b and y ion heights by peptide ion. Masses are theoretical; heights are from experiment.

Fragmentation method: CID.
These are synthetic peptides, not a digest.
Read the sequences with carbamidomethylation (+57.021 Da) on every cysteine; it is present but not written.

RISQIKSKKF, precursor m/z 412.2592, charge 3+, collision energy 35
- pic 166.086 intensité 11.0 y1+
- pic 294.181 intensité 6.0 y2+
- pic 299.687 intensité 1.0 b5++
- pic 319.205 intensité 3.0 y5++
- pic 357.224 intensité 100.0 b3+
- pic 363.735 intensité 14.0 b6++
- pic 375.747 intensité 4.0 y6++
- pic 407.251 intensité 5.0 b7++
- pic 471.298 intensité 33.0 b8++
- pic 485.283 intensité 11.0 b4+
- pic 509.308 intensité 12.0 y4+
- pic 535.346 intensité 38.0 b9++
- pic 539.835 intensité 2.0 y9++
- pic 598.367 intensité 9.0 b5+
- pic 637.403 intensité 7.0 y5+
- pic 726.462 intensité 5.0 b6+
- pic 813.494 intensité 1.0 b7+

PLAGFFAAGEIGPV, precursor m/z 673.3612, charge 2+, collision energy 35
- pic 211.144 intensité 1.0 b2+
- pic 215.139 intensité 20.0 y2+
- pic 272.160 intensité 30.0 y3+
- pic 282.181 intensité 4.0 b3+
- pic 339.203 intensité 3.0 b4+
- pic 385.245 intensité 27.0 y4+
- pic 486.271 intensité 14.0 b5+
- pic 514.287 intensité 7.0 y5+
- pic 571.309 intensité 92.0 y6+
- pic 633.340 intensité 22.0 b6+
- pic 642.346 intensité 45.0 y7+
- pic 704.377 intensité 42.0 b7+
- pic 713.383 intensité 17.0 y8+
- pic 775.414 intensité 100.0 b8+
- pic 832.435 intensité 7.0 b9+
- pic 860.451 intensité 18.0 y9+
- pic 961.478 intensité 45.0 b10+
- pic 1007.520 intensité 2.0 y10+
- pic 1064.541 intensité 10.0 y11+
- pic 1074.562 intensité 76.0 b11+
- pic 1131.583 intensité 55.0 b12+

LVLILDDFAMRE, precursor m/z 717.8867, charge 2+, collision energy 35
- pic 213.160 intensité 2.8 b2+
- pic 304.162 intensité 11.1 y2+
- pic 326.244 intensité 16.7 b3+
- pic 435.202 intensité 13.9 y3+
- pic 439.328 intensité 19.4 b4+
- pic 506.239 intensité 11.1 y4+
- pic 552.412 intensité 19.4 b5+
- pic 555.268 intensité 5.6 y9++
- pic 611.810 intensité 22.2 y10++
- pic 644.360 intensité 100.0 b11++
- pic 653.308 intensité 13.9 y5+
- pic 661.345 intensité 5.6 y11++
- pic 667.439 intensité 11.1 b6+
- pic 768.334 intensité 13.9 y6+
- pic 782.466 intensité 5.6 b7+
- pic 883.361 intensité 36.1 y7+
- pic 929.534 intensité 5.6 b8+
- pic 996.445 intensité 38.9 y8+
- pic 1000.571 intensité 11.1 b9+
- pic 1109.530 intensité 13.9 y9+
- pic 1131.612 intensité 13.9 b10+
- pic 1222.614 intensité 13.9 y10+

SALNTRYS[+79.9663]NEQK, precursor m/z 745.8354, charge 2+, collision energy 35
- pic 272.160 intensité 6.0 b3+
- pic 275.171 intensité 82.0 y2+
- pic 386.203 intensité 47.0 b4+
- pic 403.711 intensité 8.0 b7++
- pic 404.214 intensité 9.0 y3+
- pic 487.251 intensité 7.0 b5+
- pic 502.714 intensité 9.0 y7++
- pic 518.257 intensité 78.0 y4+
- pic 544.232 intensité 11.0 b9++
- pic 553.237 intensité 33.0 y8++
- pic 608.753 intensité 49.0 b10++
- pic 610.259 intensité 50.0 y9++
- pic 643.352 intensité 100.0 b6+
- pic 666.801 intensité 98.0 y10++
- pic 672.783 intensité 20.0 b11++
- pic 685.255 intensité 87.0 y5+
- pic 702.319 intensité 51.0 y11++
- pic 806.416 intensité 78.0 b7+
- pic 848.319 intensité 26.0 y6+
- pic 973.414 intensité 10.0 b8+
- pic 1004.420 intensité 20.0 y7+
- pic 1087.457 intensité 13.0 b9+
- pic 1105.467 intensité 19.0 y8+
- pic 1216.499 intensité 71.0 b10+
- pic 1219.510 intensité 10.0 y9+
- pic 1332.594 intensité 2.0 y10+
- pic 1344.558 intensité 43.0 b11+